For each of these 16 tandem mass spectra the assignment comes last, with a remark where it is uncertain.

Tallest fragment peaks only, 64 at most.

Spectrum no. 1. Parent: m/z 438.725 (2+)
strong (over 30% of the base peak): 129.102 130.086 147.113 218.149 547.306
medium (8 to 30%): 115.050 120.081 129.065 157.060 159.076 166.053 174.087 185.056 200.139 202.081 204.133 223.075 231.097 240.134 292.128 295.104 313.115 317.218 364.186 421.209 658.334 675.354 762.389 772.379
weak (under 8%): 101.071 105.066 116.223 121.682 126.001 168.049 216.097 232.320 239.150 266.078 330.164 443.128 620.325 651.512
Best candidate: NSQTEVAK
Confidence: 95%
Alternative assignments: nothing close
Bonds covered: 6 of 7
Order taken from the database: T4-E5
Annotated peaks: imm Q 101.071, y1-H2O 129.102, y1-NH3 130.086, y1 147.113, a2 174.087, b2-NH3 185.056, y2-H2O 200.139, b2 202.081, internal-SQ 216.097, y2 218.149, internal-TE 231.097, b3-NH3 313.115, y3 317.218, internal-TEV 330.164, y5 547.306, y6-NH3 658.334, y6 675.354, y7 762.389

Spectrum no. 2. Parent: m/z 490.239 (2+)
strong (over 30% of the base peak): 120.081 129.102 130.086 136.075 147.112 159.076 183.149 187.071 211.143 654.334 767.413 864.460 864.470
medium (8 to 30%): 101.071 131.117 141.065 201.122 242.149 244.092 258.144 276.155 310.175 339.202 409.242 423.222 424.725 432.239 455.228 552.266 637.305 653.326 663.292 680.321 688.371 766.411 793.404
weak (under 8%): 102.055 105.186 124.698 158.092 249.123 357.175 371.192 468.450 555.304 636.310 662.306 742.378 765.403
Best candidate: DALQEFEK
Confidence: 99%
Alternative assignments: nothing close
Bonds covered: 6 of 7
Order taken from the database: D1-A2
Annotated peaks: imm Q 101.071, imm E 102.055, imm F 120.081, y1-H2O 129.102, y1-NH3 130.086, y1 147.112, a2 159.076, b2 187.071, y2-H2O 258.144, y2 276.155, internal-LQE 371.192, y3 423.222, y4 552.266, y5-H2O 662.306, y5-NH3 663.292, y5 680.321, y6 793.404

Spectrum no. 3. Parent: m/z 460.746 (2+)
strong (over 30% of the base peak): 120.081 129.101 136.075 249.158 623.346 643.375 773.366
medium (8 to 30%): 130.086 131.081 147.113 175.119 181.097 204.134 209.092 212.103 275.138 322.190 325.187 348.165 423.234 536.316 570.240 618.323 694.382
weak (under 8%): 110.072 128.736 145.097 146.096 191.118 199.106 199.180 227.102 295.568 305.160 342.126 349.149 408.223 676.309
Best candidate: EPASLTFR
Confidence: 95%
Alternative assignments: nothing close
Bonds covered: 6 of 7
Order taken from the database: E1-P2
Annotated peaks: imm F 120.081, y1 175.119, a2 199.106, b2-H2O 209.092, b2 227.102, y2-NH3 305.160, y2 322.190, y3 423.234, y4 536.316, y5 623.346, y6 694.382

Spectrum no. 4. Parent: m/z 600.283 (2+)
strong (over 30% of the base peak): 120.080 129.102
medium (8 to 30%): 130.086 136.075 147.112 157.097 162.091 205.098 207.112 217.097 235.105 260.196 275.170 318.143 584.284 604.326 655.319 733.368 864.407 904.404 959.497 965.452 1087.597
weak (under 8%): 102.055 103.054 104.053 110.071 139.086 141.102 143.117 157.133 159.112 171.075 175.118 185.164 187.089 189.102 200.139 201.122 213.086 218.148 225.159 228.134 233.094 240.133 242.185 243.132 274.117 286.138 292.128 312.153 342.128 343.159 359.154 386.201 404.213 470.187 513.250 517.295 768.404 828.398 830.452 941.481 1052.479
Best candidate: FATM[Oxidation]ESLEGAK
Confidence: 98%
Alternative assignments: nothing close
Bonds covered: 8 of 10
Order taken from the database: A2-M4
Annotated peaks: imm E 102.055, imm M 104.053, imm F 120.080, y1-H2O 129.102, y1-NH3 130.086, y1 147.112, y2-H2O 200.139, y2-NH3 201.122, y2 218.148, y3 275.170, y4-H2O 386.201, y4 404.213, y5 517.295, y6 604.326, y7 733.368, y10 1052.479

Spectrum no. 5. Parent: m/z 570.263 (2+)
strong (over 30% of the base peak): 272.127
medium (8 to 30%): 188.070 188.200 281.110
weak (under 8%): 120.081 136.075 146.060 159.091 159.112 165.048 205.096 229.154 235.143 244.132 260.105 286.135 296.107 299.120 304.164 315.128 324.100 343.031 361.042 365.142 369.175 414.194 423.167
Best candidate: AGGEVVC[Carbamidomethyl]YVW
Confidence: 85%
Alternative assignments: nothing close
Bonds covered: 4 of 9
Order taken from the database: A1-E4, V6-Y8
Annotated peaks: imm Y 136.075, imm W 159.091, y1 205.096, y2 304.164, b4 315.128, b5 414.194

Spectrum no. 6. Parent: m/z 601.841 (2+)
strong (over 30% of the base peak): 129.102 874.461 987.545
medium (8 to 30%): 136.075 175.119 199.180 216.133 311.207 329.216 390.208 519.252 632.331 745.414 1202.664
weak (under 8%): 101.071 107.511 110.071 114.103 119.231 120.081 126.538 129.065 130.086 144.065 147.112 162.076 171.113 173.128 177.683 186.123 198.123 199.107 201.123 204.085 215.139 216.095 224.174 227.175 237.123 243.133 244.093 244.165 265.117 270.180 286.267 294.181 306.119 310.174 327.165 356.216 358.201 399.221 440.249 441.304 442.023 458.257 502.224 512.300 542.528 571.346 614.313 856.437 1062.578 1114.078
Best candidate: KSLEELGISAR
Confidence: 40%
Alternative assignments: KSLELEGISAR, 25%
The order of two neighbouring residues is in doubt.
Annotated peaks, assuming the first: y1 175.119, b2-H2O 198.123, b2-NH3 199.107, b2 216.133, b3-H2O 311.207, b3 329.216, b4-H2O 440.249, b4 458.257, y7 745.414, y8-H2O 856.437, y8 874.461, y9 987.545, parent 1202.664

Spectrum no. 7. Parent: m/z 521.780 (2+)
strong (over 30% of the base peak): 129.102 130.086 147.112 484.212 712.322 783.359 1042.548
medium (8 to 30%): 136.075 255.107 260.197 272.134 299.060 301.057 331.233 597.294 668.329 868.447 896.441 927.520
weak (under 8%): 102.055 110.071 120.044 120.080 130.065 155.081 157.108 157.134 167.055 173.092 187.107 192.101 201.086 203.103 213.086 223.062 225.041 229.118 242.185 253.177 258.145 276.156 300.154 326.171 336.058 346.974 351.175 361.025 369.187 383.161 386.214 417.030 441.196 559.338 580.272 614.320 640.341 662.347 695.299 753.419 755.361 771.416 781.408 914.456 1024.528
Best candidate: KEYYQALK
Confidence: 45%
Alternative assignments: nothing close
Annotated peaks: imm E 102.055, y1-H2O 129.102, y1-NH3 130.086, imm Y 136.075, y1 147.112, y2-H2O 242.185, b2 258.145, y2 260.197, y3 331.233, b5-NH3 695.299, b5 712.322, b6 783.359, a7 868.447, b7 896.441, y7 914.456, parent 1042.548

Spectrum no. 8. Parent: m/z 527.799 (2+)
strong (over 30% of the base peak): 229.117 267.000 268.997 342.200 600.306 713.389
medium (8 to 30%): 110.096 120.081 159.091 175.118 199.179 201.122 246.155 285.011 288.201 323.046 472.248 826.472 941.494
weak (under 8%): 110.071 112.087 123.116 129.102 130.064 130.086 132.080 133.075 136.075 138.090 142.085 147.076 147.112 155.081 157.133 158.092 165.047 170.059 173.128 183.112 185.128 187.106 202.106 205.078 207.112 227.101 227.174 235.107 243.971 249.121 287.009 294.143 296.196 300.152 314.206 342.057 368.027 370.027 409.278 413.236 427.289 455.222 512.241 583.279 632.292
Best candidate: IDLIAGPEAR
Confidence: 98%
Alternative assignments: nothing close
Bonds covered: 7 of 9
Order taken from the database: A5-G6, P7-E8
Annotated peaks: imm R-NH3 112.087, internal-GP 155.081, internal-IA-CO 157.133, y1-NH3 158.092, y1 175.118, internal-IA 185.128, internal-LI-CO 199.179, a2 201.122, internal-PE 227.101, internal-LI 227.174, b2 229.117, y2 246.155, a3 314.206, b3 342.200, internal-DLIA 413.236, y4-NH3 455.222, y4 472.248, y5-NH3 512.241, y6-NH3 583.279, y6 600.306, y7 713.389, y8 826.472, y9 941.494

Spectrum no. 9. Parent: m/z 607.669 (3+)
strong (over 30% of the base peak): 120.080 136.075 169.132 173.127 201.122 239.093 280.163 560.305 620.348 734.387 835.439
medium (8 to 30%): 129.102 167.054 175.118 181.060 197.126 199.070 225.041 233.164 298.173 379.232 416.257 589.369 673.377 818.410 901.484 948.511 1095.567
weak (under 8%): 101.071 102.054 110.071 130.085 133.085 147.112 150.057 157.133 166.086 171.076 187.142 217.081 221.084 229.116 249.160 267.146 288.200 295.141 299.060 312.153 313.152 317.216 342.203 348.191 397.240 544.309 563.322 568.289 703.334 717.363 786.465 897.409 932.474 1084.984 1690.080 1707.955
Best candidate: ESIPVTVFLTNGFQIR
Confidence: 99%
Alternative assignments: nothing close
Bonds covered: 10 of 15
Order taken from the database: E1-S2, I3-V7
Annotated peaks: imm Q 101.071, a1 102.054, imm F 120.080, y1 175.118, b2-H2O 199.070, b2 217.081, internal-SIP-H2O 280.163, y2 288.200, internal-SIP 298.173, b3-H2O 312.153, internal-TVF 348.191, internal-SIPV 397.240, y3 416.257, internal-PVTVF 544.309, y4 563.322, y5 620.348, y6-NH3 717.363, y6 734.387, y7-NH3 818.410, y7 835.439, y8 948.511, y9 1095.567

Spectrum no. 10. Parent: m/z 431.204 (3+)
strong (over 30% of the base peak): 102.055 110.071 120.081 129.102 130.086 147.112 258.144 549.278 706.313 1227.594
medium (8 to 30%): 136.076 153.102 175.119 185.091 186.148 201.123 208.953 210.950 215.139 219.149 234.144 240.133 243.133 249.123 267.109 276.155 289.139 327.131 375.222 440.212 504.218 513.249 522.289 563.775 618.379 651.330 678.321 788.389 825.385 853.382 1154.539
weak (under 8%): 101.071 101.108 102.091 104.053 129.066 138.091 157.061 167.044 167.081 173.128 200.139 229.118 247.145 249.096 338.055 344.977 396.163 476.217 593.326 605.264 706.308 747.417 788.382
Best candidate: M[Oxidation]ENLHEFVEK
Confidence: 99%
Alternative assignments: nothing close
Bonds covered: 6 of 9
Order taken from the database: M1-L4
Annotated peaks: imm K 101.108, imm E 102.055, imm M 104.053, imm H 110.071, imm F 120.081, y1-H2O 129.102, y1-NH3 130.086, y1 147.112, internal-VE-CO 201.123, internal-FV-CO 219.149, internal-VE 229.118, internal-FV 247.145, internal-HE-H2O 249.096, y2-H2O 258.144, internal-HE 267.109, y2 276.155, b3-CH4SO 327.131, y3 375.222, b4-CH4SO 440.212, y4 522.289, y9-H2O++ 563.775, y5 651.330, b6-CH4SO 706.313, y6 788.389, b7-CH4SO 853.382

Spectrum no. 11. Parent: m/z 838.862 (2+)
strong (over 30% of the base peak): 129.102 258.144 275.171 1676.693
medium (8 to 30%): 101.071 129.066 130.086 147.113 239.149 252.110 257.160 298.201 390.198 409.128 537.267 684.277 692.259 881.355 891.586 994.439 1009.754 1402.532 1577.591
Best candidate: ATSGDNHLGGDDFDQK
Confidence: 90%
Alternative assignments: nothing close
Bonds covered: 6 of 15
Order taken from the database: A1-H7, G9-D12
Annotated peaks: imm Q 101.071, y1-H2O 129.102, y1-NH3 130.086, y1 147.113, internal-NH 252.110, y2-H2O 257.160, y2-NH3 258.144, y2 275.171, y3 390.198, y4 537.267, y8 881.355, y9 994.439, b14 1402.532

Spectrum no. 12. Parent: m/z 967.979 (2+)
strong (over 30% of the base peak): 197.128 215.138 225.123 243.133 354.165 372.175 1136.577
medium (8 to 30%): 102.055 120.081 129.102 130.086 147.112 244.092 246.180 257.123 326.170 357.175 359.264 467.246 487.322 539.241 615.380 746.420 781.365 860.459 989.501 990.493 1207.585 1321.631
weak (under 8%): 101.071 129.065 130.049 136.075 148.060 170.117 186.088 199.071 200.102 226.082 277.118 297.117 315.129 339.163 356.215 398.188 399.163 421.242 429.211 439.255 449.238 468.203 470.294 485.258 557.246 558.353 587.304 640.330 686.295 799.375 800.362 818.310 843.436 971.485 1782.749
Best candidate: EIELENAFENMGAQLVK
Confidence: 99%
Alternative assignments: nothing close
Bonds covered: 13 of 16
Order taken from the database: E1-I2, E5-A7
Annotated peaks: imm Q 101.071, a1 102.055, imm F 120.081, internal-GA 129.065, y1-H2O 129.102, y1-NH3 130.086, y1 147.112, internal-NA 186.088, internal-AQ 200.102, a2 215.138, b2-H2O 225.123, internal-EN-H2O 226.082, b2 243.133, internal-EN 244.092, y2 246.180, internal-GAQ 257.123, internal-FE 277.118, internal-ENA-H2O 297.117, internal-ENA 315.129, internal-LEN-H2O 339.163, b3-H2O 354.165, internal-IEL 356.215, internal-LEN 357.175, y3 359.264, b3 372.175, b4-H2O 467.246, y4-NH3 470.294, b4 485.258, y4 487.322, y5 558.353, y6 615.380, y7 746.420, b7-H2O 781.365, b7 799.375, y8-NH3 843.436, y8 860.459, y9-H2O 971.485, y9 989.501, y10 1136.577

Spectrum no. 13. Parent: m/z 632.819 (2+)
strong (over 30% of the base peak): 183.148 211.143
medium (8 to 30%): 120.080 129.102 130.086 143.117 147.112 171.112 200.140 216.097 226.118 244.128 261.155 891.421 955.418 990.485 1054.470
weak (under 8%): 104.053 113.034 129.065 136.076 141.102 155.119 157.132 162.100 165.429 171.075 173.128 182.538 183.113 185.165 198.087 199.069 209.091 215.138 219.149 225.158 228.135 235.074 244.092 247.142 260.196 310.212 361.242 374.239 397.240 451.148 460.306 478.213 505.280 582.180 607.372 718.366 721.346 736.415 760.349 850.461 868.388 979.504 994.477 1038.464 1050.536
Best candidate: PLVSM[Oxidation]TDMLNK
Confidence: 99%
Alternative assignments: nothing close
Bonds covered: 8 of 10
Order taken from the database: P1-L2, T6-D7
Annotated peaks: imm M 104.053, y1-H2O 129.102, y1-NH3 130.086, y1 147.112, a2 183.148, internal-LN-CO 200.140, b2 211.143, internal-LN 228.135, internal-SM[Oxidation] 235.074, y2-NH3 244.128, y2 261.155, b3 310.212, y3 374.239, b4 397.240, internal-SM[Oxidation]TD 451.148, y8++ 478.213, y4 505.280, y6 721.346, b7 760.349, y7 868.388, y8-CH4SO 891.421, y8 955.418, y9-CH4SO 990.485, y9 1054.470

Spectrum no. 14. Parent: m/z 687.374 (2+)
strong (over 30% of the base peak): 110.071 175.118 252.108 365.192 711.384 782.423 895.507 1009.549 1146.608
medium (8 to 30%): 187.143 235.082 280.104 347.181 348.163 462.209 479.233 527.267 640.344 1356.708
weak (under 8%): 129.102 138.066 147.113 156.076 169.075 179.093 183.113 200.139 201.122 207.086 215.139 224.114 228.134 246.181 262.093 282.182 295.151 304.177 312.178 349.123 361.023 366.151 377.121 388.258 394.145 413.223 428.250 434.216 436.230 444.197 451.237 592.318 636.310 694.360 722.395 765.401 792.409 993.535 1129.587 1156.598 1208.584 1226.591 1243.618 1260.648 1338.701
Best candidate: INHNIAALNTHR
Confidence: 99%
Alternative assignments: nothing close
Bonds covered: 11 of 11
Order taken from the database: none
Annotated peaks: imm H 110.071, y1 175.118, a2 200.139, internal-NH-CO 224.114, b2 228.134, internal-NH 252.108, y2-NH3 295.151, y2 312.178, b3-H2O 347.181, b3-NH3 348.163, b3 365.192, internal-NHN 366.151, y3 413.223, internal-HNIA 436.230, a4 451.237, b4-NH3 462.209, b4 479.233, y4 527.267, b5 592.318, y5 640.344, y6-NH3 694.360, y6 711.384, y7-NH3 765.401, y7 782.423, y8 895.507, y9 1009.549, y10-NH3 1129.587, y10 1146.608, y11-NH3 1243.618, y11 1260.648

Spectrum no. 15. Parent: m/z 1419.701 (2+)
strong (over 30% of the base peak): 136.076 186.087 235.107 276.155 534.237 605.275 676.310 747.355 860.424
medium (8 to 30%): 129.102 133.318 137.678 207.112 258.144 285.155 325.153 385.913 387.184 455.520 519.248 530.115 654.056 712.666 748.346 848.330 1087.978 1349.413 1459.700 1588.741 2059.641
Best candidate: YAVGQYNINNLEWTQAILAAAEEEK
Confidence: 90%
Alternative assignments: nothing close
Bonds covered: 8 of 24
Order taken from the database: Y1-A2, V3-Q5, Y6-I17, E24-K25
Annotated peaks: y1-H2O 129.102, imm Y 136.076, internal-GQ 186.087, a2 207.112, b2 235.107, y2-H2O 258.144, y2 276.155, internal-VGQ 285.155, y3-H2O 387.184, b5 519.248, y4 534.237, y5 605.275, y6 676.310, y7 747.355, y8 860.424

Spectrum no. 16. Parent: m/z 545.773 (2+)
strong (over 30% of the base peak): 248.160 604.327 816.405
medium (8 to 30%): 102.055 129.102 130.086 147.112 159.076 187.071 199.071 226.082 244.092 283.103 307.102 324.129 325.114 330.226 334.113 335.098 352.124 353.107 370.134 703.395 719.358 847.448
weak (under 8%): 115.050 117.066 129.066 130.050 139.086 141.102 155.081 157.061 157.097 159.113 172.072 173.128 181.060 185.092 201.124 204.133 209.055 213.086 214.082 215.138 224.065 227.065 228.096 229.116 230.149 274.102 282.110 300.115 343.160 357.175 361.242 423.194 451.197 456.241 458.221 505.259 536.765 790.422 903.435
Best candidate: ENGSVGGEITK
Confidence: 98%
Alternative assignments: nothing close
Bonds covered: 7 of 10
Order taken from the database: E1-N2, G6-E8
Annotated peaks: a1 102.055, internal-GG 115.050, y1-H2O 129.102, y1-NH3 130.086, y1 147.112, internal-VG 157.097, internal-GE-CO 159.076, internal-NG 172.072, internal-GE 187.071, internal-IT 215.138, b2-H2O 226.082, b2-NH3 227.065, y2-H2O 230.149, b2 244.092, y2 248.160, b3-H2O 283.103, internal-VGGE 343.160, internal-GGEI 357.175, y3 361.242, b4-H2O 370.134, parent-H2O++ 536.765, y6 604.327, y7 703.395, y8 790.422, y9 847.448

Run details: The protease here was trypsin. Source instrument: Q Exactive. Fragment peaks have been charge-reduced to 1+ wherever their charge could be determined.